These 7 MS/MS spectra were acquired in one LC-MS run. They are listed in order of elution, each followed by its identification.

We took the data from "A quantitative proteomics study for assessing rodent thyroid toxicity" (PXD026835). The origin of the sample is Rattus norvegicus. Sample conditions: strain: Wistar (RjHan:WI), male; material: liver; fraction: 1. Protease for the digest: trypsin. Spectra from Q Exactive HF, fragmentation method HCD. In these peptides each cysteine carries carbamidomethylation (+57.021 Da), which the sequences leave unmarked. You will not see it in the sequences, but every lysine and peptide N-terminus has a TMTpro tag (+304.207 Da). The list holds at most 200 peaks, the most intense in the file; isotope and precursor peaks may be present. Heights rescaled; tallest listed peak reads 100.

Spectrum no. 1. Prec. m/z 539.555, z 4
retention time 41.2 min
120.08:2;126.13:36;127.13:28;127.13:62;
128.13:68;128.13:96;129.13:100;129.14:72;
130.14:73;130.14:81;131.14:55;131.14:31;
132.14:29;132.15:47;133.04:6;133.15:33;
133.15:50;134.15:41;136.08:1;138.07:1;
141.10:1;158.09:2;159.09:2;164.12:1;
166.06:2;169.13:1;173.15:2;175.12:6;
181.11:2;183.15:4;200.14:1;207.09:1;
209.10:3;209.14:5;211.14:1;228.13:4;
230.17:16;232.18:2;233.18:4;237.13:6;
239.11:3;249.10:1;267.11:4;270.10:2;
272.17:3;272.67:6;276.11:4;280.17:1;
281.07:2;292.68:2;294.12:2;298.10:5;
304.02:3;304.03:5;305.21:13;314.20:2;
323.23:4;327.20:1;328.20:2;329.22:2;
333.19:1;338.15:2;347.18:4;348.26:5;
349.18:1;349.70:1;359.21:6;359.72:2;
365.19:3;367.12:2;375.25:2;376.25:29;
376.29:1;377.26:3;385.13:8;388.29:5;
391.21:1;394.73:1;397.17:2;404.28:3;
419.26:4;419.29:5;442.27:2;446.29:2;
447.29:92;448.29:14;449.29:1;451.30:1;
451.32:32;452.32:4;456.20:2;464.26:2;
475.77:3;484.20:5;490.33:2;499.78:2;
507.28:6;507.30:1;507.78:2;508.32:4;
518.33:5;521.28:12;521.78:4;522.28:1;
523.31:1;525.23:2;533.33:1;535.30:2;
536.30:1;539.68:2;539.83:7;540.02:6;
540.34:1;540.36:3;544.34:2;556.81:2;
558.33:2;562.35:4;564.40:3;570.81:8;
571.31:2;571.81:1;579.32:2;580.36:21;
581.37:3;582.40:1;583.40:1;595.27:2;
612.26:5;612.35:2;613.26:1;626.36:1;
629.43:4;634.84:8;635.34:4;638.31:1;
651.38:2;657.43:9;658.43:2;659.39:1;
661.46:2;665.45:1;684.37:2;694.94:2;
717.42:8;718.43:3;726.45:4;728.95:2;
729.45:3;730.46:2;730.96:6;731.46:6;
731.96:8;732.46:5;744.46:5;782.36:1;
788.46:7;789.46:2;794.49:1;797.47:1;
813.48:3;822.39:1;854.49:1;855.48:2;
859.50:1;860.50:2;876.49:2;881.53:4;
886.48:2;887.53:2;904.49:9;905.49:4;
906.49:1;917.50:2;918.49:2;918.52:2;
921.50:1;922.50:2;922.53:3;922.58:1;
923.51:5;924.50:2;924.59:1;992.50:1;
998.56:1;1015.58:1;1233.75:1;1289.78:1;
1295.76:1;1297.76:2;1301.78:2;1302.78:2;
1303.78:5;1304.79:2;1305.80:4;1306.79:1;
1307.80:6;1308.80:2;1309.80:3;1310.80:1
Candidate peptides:
1. AAPISCHVQVAHEK | 99%
Fragment assignments: 126.13 (tag reporter), 127.13 (tag reporter), 127.13 (tag reporter), 128.13 (tag reporter), 128.13 (tag reporter), 129.13 (tag reporter), 129.14 (tag reporter), 130.14 (tag reporter), 130.14 (tag reporter), 131.14 (tag reporter), 131.14 (tag reporter), 132.14 (tag reporter), 132.15 (tag reporter), 133.04 (C(cam) immonium), 133.15 (tag reporter), 133.15 (tag reporter), 134.15 (tag reporter), 181.11 (int. AH-CO), 183.15 (int. PI-CO), 200.14 (int. VQ-CO), 209.10 (int. AH), 209.14 (int. HV-CO), 211.14 (int. PI), 228.13 (int. VQ), 237.13 (int. HV), 239.11 (int. HE-CO), 249.10 (int. HE-H2O), 267.11 (int. HE), 270.10 (int. CH-CO), 298.10 (int. CH), 305.21 (whole tag), 327.20 (int. VQV), 338.15 (int. AHE), 348.26 (a1), 359.21 (y3++), 359.72 (y3++ M+1), 365.19 (int. HVQ), 367.12 (int. SCH-H2O), 376.25 (b1), 377.26 (b1 M+1), 385.13 (int. SCH), 394.73 (y4++), 397.17 (int. CHV), 419.29 (a2), 447.29 (b2), 448.29 (b2 M+1), 449.29 (b2 M+2), 451.32 (y1), 452.32 (y1 M+1), 464.26 (int. HVQV), 484.20 (int. SCHV), 499.78 (y6-NH3++), 521.28 (b7++), 521.78 (b7++ M+1), 522.28 (b7++ M+2), 525.23 (int. CHVQ), 535.30 (parent-NH3++++), 544.34 (b3), 562.35 (y2-H2O), 570.81 (b8++), 571.31 (b8++ M+1), 571.81 (b8++ M+2), 580.36 (y2), 581.37 (y2 M+1), 595.27 (int. PISCH), 626.36 (y8++), 629.43 (a4), 634.84 (b9++), 635.34 (b9++ M+1), 657.43 (b4), 658.43 (b4 M+1), 684.37 (b10++), 717.42 (y3), 718.43 (y3 M+1), 726.45 (b5-H2O), 744.46 (b5), 788.46 (y4), 789.46 (y4 M+1), 876.49 (a6), 886.48 (b6-H2O), 887.53 (y5), 904.49 (b6), 905.49 (b6 M+1), 906.49 (b6 M+2), 998.56 (y6-NH3), 1015.58 (y6)

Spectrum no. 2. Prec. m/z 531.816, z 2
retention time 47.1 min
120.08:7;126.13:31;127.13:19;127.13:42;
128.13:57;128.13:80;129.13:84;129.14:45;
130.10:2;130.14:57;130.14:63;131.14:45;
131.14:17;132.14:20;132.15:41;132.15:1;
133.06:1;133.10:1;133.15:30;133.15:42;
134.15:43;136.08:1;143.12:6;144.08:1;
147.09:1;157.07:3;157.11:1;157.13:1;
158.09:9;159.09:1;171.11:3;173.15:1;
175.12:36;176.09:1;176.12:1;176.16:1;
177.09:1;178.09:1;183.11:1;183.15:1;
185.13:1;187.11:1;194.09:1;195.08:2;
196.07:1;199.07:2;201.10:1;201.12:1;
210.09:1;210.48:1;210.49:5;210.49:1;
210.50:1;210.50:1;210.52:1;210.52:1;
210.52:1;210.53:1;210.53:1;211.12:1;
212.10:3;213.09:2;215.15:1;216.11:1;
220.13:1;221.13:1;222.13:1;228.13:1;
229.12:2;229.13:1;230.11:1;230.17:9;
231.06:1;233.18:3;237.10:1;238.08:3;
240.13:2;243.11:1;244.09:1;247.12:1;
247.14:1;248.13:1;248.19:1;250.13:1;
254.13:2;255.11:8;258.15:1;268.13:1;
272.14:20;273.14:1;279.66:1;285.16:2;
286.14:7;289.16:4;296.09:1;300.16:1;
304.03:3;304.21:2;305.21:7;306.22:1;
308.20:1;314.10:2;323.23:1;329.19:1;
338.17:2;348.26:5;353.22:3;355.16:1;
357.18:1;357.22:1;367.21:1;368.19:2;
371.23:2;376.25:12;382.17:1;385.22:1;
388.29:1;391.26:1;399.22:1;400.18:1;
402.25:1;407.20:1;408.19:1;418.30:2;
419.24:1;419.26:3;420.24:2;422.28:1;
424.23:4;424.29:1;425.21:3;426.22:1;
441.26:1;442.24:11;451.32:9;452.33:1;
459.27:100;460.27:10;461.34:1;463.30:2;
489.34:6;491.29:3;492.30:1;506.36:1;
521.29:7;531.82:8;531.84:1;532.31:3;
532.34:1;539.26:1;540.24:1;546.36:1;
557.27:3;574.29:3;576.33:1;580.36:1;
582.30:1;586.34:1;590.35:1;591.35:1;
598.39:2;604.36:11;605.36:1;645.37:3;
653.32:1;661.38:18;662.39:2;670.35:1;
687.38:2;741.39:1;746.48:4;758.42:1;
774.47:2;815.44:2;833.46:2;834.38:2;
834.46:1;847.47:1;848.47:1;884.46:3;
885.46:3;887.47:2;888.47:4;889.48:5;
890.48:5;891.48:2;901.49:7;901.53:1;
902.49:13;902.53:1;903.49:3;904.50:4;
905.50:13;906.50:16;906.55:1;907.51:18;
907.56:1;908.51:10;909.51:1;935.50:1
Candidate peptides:
1. ALDGLNR | 99%
Fragment assignments: 126.13 (tag reporter), 127.13 (tag reporter), 127.13 (tag reporter), 128.13 (tag reporter), 128.13 (tag reporter), 129.13 (tag reporter), 129.14 (tag reporter), 130.14 (tag reporter), 130.14 (tag reporter), 131.14 (tag reporter), 131.14 (tag reporter), 132.14 (tag reporter), 132.15 (tag reporter), 132.15 (tag reporter), 133.15 (tag reporter), 133.15 (tag reporter), 134.15 (tag reporter), 143.12 (int. GL-CO), 157.11 (y1-H2O), 158.09 (y1-NH3), 171.11 (int. GL), 175.12 (y1), 176.12 (y1 M+1), 201.12 (int. LD-CO), 228.13 (int. LN), 229.12 (int. LD), 272.14 (y2-NH3), 273.14 (y2-NH3 M+1), 285.16 (int. GLN), 286.14 (int. LDG), 289.16 (y2), 305.21 (whole tag), 306.22 (whole tag M+1), 348.26 (a1), 376.25 (b1), 385.22 (y3-NH3), 399.22 (int. LDGL), 400.18 (int. DGLN), 402.25 (y3), 441.26 (y4-H2O), 442.24 (y4-NH3), 459.27 (y4), 460.27 (y4 M+1), 461.34 (a2), 489.34 (b2), 531.82 (parent++), 557.27 (y5-NH3), 574.29 (y5), 604.36 (b3), 605.36 (b3 M+1), 661.38 (b4), 662.39 (b4 M+1), 670.35 (y6-NH3), 687.38 (y6), 746.48 (a5), 774.47 (b5)

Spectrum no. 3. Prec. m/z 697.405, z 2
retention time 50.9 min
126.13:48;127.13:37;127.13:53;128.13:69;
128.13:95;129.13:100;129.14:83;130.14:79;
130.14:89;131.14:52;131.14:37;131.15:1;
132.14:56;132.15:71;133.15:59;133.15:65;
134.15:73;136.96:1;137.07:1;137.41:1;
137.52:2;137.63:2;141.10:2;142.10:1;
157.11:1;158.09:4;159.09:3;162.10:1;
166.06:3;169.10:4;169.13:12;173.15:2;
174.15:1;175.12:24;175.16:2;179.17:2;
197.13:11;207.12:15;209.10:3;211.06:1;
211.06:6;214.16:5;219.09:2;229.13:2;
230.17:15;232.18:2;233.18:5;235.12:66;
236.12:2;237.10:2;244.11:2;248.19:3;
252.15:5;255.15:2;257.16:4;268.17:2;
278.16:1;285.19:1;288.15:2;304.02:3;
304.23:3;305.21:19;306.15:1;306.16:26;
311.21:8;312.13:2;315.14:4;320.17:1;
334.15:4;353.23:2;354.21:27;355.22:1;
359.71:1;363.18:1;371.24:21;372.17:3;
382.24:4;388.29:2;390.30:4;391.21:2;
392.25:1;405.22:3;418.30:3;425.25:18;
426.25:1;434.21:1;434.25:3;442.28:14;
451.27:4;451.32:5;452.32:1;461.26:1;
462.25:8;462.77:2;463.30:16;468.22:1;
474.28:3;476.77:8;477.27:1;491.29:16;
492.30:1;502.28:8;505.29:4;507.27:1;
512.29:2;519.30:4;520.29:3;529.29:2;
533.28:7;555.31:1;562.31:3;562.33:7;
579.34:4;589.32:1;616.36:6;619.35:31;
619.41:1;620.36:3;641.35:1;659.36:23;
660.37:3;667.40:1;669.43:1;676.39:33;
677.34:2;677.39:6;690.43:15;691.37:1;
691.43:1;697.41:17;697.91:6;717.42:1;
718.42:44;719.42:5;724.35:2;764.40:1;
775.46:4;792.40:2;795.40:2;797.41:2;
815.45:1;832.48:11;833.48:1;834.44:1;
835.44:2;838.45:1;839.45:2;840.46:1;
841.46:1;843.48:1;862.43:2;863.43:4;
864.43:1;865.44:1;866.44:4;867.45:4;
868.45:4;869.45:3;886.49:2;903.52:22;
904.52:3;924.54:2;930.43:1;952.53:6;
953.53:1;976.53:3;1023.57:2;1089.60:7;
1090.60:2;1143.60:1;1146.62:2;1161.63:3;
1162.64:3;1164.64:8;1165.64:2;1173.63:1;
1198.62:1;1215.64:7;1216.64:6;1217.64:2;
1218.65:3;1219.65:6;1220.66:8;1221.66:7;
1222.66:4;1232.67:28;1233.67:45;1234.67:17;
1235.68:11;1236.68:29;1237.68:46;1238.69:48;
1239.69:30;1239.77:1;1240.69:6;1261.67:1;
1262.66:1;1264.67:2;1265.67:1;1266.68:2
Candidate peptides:
1. WAGVPHAPVR | 99%
Fragment assignments: 126.13 (tag reporter), 127.13 (tag reporter), 127.13 (tag reporter), 128.13 (tag reporter), 128.13 (tag reporter), 129.13 (tag reporter), 129.14 (tag reporter), 130.14 (tag reporter), 130.14 (tag reporter), 131.14 (tag reporter), 131.14 (tag reporter), 131.15 (tag reporter), 132.14 (tag reporter), 132.15 (tag reporter), 133.15 (tag reporter), 133.15 (tag reporter), 134.15 (tag reporter), 157.11 (y1-H2O), 158.09 (y1-NH3), 159.09 (W immonium), 175.12 (y1), 257.16 (y2-NH3), 268.17 (int. APV), 305.21 (whole tag), 306.16 (int. PHA), 353.23 (y3-H2O), 354.21 (y3-NH3), 355.22 (y3-NH3 M+1), 371.24 (y3), 391.21 (int. GVPH), 405.22 (int. VPHA), 425.25 (y4-NH3), 426.25 (y4-NH3 M+1), 442.28 (y4), 463.30 (a1), 476.77 (b6++), 477.27 (b6++ M+1), 491.29 (b1), 492.30 (b1 M+1), 502.28 (int. PHAPV), 512.29 (b7++), 562.31 (y5-NH3), 562.33 (b2), 579.34 (y5), 619.35 (b3), 620.36 (b3 M+1), 659.36 (y6-NH3), 660.37 (y6-NH3 M+1), 676.39 (y6), 677.39 (y6 M+1), 690.43 (a4), 691.43 (a4 M+1), 697.41 (parent++), 697.91 (parent++ M+1), 718.42 (b4), 719.42 (b4 M+1), 775.46 (y7), 815.45 (y8-NH3), 832.48 (y8), 833.48 (y8 M+1), 886.49 (y9-NH3), 903.52 (y9), 904.52 (y9 M+1), 924.54 (a6), 952.53 (b6), 953.53 (b6 M+1), 1023.57 (b7)

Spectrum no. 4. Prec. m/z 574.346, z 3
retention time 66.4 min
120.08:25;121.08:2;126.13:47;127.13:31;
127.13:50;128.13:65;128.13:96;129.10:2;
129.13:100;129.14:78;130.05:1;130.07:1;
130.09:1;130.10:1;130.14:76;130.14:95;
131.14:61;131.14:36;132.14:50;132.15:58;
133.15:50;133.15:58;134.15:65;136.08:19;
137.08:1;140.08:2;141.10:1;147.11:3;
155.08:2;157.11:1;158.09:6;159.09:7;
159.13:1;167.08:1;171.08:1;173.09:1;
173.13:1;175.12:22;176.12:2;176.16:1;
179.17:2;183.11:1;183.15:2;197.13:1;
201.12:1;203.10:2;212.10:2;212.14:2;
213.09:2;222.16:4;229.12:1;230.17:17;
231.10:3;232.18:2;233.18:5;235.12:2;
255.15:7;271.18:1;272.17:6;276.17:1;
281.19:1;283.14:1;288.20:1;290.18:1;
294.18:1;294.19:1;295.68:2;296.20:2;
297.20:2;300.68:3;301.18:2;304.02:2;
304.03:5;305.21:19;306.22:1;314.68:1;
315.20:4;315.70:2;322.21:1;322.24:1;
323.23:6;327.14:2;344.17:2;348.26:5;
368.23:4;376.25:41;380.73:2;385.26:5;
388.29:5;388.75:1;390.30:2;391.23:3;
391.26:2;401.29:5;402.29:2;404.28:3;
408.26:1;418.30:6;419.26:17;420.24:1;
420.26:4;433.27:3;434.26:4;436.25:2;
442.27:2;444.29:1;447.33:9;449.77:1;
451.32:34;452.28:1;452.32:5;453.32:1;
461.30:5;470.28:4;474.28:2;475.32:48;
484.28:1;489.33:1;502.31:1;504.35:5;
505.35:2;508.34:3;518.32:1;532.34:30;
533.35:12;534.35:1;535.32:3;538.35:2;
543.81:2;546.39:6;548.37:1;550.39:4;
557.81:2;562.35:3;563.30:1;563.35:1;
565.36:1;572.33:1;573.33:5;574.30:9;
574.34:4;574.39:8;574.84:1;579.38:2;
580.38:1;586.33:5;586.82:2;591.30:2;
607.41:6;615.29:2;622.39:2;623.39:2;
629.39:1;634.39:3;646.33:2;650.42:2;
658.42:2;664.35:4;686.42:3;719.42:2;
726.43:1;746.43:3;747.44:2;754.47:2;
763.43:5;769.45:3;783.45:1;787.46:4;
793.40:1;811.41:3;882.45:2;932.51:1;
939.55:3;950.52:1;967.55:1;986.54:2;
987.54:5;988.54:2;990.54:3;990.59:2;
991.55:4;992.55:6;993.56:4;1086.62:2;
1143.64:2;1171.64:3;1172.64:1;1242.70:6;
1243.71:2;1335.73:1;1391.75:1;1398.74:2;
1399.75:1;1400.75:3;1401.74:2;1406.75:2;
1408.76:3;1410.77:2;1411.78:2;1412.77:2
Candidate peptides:
1. RELTYFGVK | 95%
Fragment assignments: 120.08 (F immonium), 121.08 (F immonium M+1), 126.13 (tag reporter), 127.13 (tag reporter), 127.13 (tag reporter), 128.13 (tag reporter), 128.13 (tag reporter), 129.13 (tag reporter), 129.14 (tag reporter), 130.14 (tag reporter), 130.14 (tag reporter), 131.14 (tag reporter), 131.14 (tag reporter), 132.14 (tag reporter), 132.15 (tag reporter), 133.15 (tag reporter), 133.15 (tag reporter), 134.15 (tag reporter), 136.08 (Y immonium), 137.08 (Y immonium M+1), 295.68 (b2++), 305.21 (whole tag), 306.22 (whole tag M+1), 451.32 (y1), 452.32 (y1 M+1), 453.32 (y1 M+2), 484.28 (b5++), 550.39 (y2), 557.81 (b6++), 574.34 (parent+++), 586.33 (b7++), 586.82 (b7++ M+1), 607.41 (y3), 686.42 (b3-NH3), 754.47 (y4), 787.46 (b4-NH3), 950.52 (b5-NH3), 967.55 (b5), 1171.64 (b7), 1242.70 (y8-H2O), 1243.71 (y8-H2O M+1)

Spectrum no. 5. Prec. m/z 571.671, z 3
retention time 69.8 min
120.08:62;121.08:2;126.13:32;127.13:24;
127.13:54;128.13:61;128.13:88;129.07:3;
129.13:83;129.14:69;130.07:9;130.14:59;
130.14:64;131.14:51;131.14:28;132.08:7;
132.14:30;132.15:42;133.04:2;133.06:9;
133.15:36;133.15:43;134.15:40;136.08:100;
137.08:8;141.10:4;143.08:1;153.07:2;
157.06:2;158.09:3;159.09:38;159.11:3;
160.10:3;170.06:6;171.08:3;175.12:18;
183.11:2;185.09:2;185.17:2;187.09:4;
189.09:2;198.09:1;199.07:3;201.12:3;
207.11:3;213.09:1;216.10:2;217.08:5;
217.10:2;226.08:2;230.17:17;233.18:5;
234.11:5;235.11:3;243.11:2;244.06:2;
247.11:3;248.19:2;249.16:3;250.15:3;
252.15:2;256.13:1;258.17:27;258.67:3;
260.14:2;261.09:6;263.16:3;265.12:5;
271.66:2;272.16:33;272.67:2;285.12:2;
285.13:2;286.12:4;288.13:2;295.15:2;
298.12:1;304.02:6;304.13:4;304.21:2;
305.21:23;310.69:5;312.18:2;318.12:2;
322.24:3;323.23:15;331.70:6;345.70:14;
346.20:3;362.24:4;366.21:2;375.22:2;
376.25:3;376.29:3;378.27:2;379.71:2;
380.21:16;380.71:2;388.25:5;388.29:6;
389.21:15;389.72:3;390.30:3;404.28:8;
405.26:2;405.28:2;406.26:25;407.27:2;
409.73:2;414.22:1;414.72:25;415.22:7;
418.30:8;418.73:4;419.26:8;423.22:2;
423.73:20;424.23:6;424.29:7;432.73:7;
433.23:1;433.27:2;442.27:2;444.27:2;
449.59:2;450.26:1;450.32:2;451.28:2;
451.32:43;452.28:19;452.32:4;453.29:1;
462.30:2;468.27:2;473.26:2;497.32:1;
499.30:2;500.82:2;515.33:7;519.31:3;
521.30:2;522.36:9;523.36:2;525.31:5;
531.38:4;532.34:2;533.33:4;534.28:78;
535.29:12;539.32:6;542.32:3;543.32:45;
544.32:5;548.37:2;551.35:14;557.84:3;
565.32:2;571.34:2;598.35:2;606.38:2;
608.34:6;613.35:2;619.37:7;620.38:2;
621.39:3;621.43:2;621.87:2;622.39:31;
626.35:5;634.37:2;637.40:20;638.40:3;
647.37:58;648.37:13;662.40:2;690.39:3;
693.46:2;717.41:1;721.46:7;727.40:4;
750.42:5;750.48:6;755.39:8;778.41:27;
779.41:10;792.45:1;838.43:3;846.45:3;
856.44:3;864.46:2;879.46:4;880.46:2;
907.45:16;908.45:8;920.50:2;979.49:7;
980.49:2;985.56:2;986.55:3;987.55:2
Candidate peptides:
1. THFSSVLWK | 99%
Fragment assignments: 120.08 (F immonium), 121.08 (F immonium M+1), 126.13 (tag reporter), 127.13 (tag reporter), 127.13 (tag reporter), 128.13 (tag reporter), 128.13 (tag reporter), 129.13 (tag reporter), 129.14 (tag reporter), 130.14 (tag reporter), 130.14 (tag reporter), 131.14 (tag reporter), 131.14 (tag reporter), 132.14 (tag reporter), 132.15 (tag reporter), 133.15 (tag reporter), 133.15 (tag reporter), 134.15 (tag reporter), 159.09 (W immonium), 160.10 (W immonium M+1), 263.16 (b2-H2O++), 272.16 (b2++), 272.67 (b2++ M+1), 305.21 (whole tag), 310.69 (y2-NH3++), 345.70 (b3++), 346.20 (b3++ M+1), 378.27 (a1), 380.21 (b4-H2O++), 380.71 (b4-H2O++ M+1), 389.21 (b4++), 389.72 (b4++ M+1), 406.26 (b1), 407.27 (b1 M+1), 423.73 (b5-H2O++), 424.23 (b5-H2O++ M+1), 432.73 (b5++), 433.23 (b5++ M+1), 451.32 (y1), 452.32 (y1 M+1), 473.26 (b6-H2O++), 515.33 (a2), 525.31 (b2-H2O), 543.32 (b2), 544.32 (b2 M+1), 637.40 (y2), 638.40 (y2 M+1), 662.40 (a3), 690.39 (b3), 750.48 (y3), 846.45 (b5-H2O), 864.46 (b5)

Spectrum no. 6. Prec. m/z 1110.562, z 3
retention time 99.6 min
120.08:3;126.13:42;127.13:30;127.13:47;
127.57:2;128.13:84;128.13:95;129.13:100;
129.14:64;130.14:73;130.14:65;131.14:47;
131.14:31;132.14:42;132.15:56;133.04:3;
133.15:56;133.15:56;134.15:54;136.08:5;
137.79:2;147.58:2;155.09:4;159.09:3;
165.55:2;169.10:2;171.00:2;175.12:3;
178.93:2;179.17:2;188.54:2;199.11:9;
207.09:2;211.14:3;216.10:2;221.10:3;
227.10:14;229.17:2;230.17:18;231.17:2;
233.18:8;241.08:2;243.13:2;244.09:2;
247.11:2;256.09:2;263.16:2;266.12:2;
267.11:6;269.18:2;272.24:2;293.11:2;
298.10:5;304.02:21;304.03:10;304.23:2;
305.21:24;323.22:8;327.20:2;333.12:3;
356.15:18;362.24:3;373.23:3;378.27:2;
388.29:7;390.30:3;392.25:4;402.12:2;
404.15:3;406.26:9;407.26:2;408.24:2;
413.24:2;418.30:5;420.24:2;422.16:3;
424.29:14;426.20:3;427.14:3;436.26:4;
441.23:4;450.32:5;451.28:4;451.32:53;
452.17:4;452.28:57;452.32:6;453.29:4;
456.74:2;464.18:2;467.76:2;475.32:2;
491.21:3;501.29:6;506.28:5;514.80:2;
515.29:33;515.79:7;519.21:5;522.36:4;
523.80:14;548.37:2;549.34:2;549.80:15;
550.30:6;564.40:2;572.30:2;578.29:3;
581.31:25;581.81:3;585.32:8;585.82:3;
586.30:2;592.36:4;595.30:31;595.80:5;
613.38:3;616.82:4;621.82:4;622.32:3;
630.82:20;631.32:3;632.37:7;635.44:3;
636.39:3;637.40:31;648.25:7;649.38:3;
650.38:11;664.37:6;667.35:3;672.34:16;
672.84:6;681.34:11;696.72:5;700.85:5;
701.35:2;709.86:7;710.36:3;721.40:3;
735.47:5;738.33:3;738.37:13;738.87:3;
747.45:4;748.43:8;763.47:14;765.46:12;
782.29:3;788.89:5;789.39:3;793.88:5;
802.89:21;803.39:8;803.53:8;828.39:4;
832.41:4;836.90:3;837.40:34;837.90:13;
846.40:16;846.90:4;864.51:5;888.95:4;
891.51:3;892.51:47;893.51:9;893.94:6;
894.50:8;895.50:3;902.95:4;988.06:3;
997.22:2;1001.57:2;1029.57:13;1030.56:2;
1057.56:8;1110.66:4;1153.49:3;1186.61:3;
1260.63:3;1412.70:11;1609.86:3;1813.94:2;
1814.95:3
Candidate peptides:
1. FPTLEHCATGGESLLPEEYEQWK | 99%
Fragment assignments: 120.08 (F immonium), 126.13 (tag reporter), 127.13 (tag reporter), 127.13 (tag reporter), 128.13 (tag reporter), 128.13 (tag reporter), 129.13 (tag reporter), 129.14 (tag reporter), 130.14 (tag reporter), 130.14 (tag reporter), 131.14 (tag reporter), 131.14 (tag reporter), 132.14 (tag reporter), 132.15 (tag reporter), 133.04 (C(cam) immonium), 133.15 (tag reporter), 133.15 (tag reporter), 134.15 (tag reporter), 136.08 (Y immonium), 159.09 (W immonium), 199.11 (int. PT), 211.14 (int. LP), 216.10 (int. TGG), 227.10 (int. PE), 243.13 (int. LE), 244.09 (int. GGE), 267.11 (int. EH), 293.11 (int. EY), 298.10 (int. HC), 305.21 (whole tag), 333.12 (int. CAT), 356.15 (int. PEE), 404.15 (int. EEY-H2O), 422.16 (int. EEY), 424.29 (a1), 427.14 (int. EHC), 441.23 (int. PTLE), 451.32 (y1), 452.28 (b1), 452.32 (y1 M+1), 453.29 (b1 M+1), 506.28 (b6-H2O++), 515.29 (b6++), 515.79 (b6++ M+1), 519.21 (int. PEEY), 549.34 (b2), 578.29 (int. PTLEH), 586.30 (b7-H2O++), 595.30 (b7++), 595.80 (b7++ M+1), 621.82 (b8-H2O++), 622.32 (b8-H2O++ M+1), 630.82 (b8++), 631.32 (b8++ M+1), 632.37 (b3-H2O), 637.40 (y2), 648.25 (int. PEEYE), 650.38 (b3), 672.34 (b9-H2O++), 672.84 (b9-H2O++ M+1), 681.34 (b9++), 700.85 (b10-H2O++), 701.35 (b10-H2O++ M+1), 709.86 (b10++), 710.36 (b10++ M+1), 735.47 (a4), 738.37 (b11++), 738.87 (b11++ M+1), 747.45 (y3-H2O), 748.43 (y3-NH3), 763.47 (b4), 765.46 (y3), 793.88 (b12-H2O++), 802.89 (b12++), 803.39 (b12++ M+1), 837.40 (b13-H2O++), 837.90 (b13-H2O++ M+1), 846.40 (b13++), 846.90 (b13++ M+1), 864.51 (a5), 892.51 (b5), 893.51 (b5 M+1), 893.94 (b14-H2O++), 894.50 (y4), 895.50 (y4 M+1), 902.95 (b14++), 1001.57 (a6), 1029.57 (b6), 1030.56 (b6 M+1), 1057.56 (y5), 1186.61 (y6), 1260.63 (b8), 1412.70 (y8)

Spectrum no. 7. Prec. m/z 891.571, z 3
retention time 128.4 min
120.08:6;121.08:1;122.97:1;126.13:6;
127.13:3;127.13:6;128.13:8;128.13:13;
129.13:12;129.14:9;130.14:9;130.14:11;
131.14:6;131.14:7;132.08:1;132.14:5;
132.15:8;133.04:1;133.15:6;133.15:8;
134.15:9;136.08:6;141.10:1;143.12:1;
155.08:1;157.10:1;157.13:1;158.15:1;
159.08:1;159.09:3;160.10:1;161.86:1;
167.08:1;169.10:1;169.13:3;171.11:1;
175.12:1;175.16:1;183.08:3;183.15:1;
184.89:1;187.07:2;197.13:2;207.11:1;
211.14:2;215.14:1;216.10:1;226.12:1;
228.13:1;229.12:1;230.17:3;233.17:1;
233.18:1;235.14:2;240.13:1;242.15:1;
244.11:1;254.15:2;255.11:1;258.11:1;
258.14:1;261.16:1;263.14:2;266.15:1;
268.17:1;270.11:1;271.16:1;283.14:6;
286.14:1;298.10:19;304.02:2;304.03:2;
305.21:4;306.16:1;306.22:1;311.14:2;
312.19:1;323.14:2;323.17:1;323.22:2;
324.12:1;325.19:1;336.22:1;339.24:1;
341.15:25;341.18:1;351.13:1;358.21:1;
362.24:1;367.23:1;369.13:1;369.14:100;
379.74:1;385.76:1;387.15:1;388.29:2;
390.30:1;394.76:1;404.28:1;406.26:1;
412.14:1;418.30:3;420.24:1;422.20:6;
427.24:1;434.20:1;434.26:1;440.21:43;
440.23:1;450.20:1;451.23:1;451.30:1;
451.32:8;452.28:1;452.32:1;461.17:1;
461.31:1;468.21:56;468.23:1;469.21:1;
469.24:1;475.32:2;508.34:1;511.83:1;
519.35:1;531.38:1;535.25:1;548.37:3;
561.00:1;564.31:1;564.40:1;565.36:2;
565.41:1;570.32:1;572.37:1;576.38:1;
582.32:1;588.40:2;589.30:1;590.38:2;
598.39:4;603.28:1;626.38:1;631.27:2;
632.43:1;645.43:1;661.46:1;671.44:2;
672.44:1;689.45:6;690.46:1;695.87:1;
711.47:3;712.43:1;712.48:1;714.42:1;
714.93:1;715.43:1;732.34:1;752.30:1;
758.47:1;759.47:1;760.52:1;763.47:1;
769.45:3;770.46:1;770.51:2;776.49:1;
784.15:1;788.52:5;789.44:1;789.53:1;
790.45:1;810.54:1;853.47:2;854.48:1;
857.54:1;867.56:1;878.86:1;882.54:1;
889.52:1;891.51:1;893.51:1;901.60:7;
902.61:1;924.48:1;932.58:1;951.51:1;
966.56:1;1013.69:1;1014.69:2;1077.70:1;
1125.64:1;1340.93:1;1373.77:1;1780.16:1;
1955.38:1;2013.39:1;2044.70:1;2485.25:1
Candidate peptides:
1. GILTVIIPVGSQLPLGVIFK | 90%
Fragment assignments: 120.08 (F immonium), 121.08 (F immonium M+1), 126.13 (tag reporter), 127.13 (tag reporter), 127.13 (tag reporter), 128.13 (tag reporter), 128.13 (tag reporter), 129.13 (tag reporter), 129.14 (tag reporter), 130.14 (tag reporter), 130.14 (tag reporter), 131.14 (tag reporter), 131.14 (tag reporter), 132.14 (tag reporter), 132.15 (tag reporter), 133.15 (tag reporter), 133.15 (tag reporter), 134.15 (tag reporter), 305.21 (whole tag), 306.22 (whole tag M+1), 362.24 (b1), 451.32 (y1), 452.32 (y1 M+1), 475.32 (b2), 588.40 (b3), 598.39 (y2), 661.46 (a4), 671.44 (b4-H2O), 672.44 (b4-H2O M+1), 689.45 (b4), 690.46 (b4 M+1), 711.47 (y3), 712.48 (y3 M+1), 760.52 (a5), 770.51 (b5-H2O), 788.52 (b5), 789.53 (b5 M+1), 810.54 (y4), 867.56 (y5), 901.60 (b6), 902.61 (b6 M+1), 1014.69 (b7), 1077.70 (y7)